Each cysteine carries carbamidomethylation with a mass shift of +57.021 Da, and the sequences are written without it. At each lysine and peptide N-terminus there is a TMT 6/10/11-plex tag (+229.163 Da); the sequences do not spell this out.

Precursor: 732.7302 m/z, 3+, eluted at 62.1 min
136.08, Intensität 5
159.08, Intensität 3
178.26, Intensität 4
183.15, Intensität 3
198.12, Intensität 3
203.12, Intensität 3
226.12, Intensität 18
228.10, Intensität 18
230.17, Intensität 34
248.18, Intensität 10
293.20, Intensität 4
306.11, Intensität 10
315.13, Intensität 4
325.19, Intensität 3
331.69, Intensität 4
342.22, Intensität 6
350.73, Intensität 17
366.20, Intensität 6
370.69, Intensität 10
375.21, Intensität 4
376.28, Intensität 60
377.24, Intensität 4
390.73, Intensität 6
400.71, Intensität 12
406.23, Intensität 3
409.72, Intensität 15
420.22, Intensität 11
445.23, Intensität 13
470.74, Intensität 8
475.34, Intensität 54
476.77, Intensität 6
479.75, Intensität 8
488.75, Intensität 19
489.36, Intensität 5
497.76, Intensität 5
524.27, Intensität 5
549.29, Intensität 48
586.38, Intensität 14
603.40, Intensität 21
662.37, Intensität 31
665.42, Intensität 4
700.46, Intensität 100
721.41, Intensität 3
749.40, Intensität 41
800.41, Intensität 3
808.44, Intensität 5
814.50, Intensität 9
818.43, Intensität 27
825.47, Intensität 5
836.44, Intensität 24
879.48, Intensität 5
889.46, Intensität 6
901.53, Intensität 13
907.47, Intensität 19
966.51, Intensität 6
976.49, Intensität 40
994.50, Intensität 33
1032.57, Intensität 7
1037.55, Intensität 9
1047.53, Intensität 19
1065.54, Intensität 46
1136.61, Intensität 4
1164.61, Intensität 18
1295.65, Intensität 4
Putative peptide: FGDLSSASAVMSNPQVK (prob. 99%)
Chemical formula: C90[13C]8H160N22[15N]2O30S
Monoisotopic mass: 2195.1662 Da
Precursor error: +1.2 ppm
Intensity explained: 78%
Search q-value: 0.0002
Order not shown by the fragments: G2-D3
Annotation: 376.28 (y1 +K), 475.34 (y2 +V), 603.40 (y3 +Q), 700.46 (y4 +P), 350.73 (y4^2), 814.50 (y5 +N), 901.53 (y6 +S), 1032.57 (y7 +M), 377.24 (b1 +F), 549.29 (b3 +GD), 662.37 (b4 +L), 749.40 (b5 +S), 836.44 (b6 +S), 907.47 (b7 +A), 994.50 (b8 +S), 1065.54 (b9 +A), 1164.61 (b10 +V), 1295.65 (b11 +M), 586.38 (y3-NH3), 342.22 (y4-NH3^2), 818.43 (b6-H2O), 889.46 (b7-H2O), 976.49 (b8-H2O), 1047.53 (b9-H2O), 721.41 (a5), 808.44 (a6), 879.48 (a7), 966.51 (a8), 1037.55 (a9), 1136.61 (a10), 159.08 (internal-SA), 198.12 (internal-PQ-CO), 226.12 (internal-PQ), 325.19 (internal-PQV), 230.17 (tag ion)

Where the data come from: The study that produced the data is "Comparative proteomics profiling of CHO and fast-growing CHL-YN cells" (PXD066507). Species of origin: Cricetulus griseus. Recorded for this sample: tmt channels: CHO-K1-IgG cells, CHL-YN-IgG cells, lung tissue (triplicates); fraction: 12. The digestion used trypsin. The fragmentation method was HCD, and the measurements were made on Orbitrap Fusion Lumos.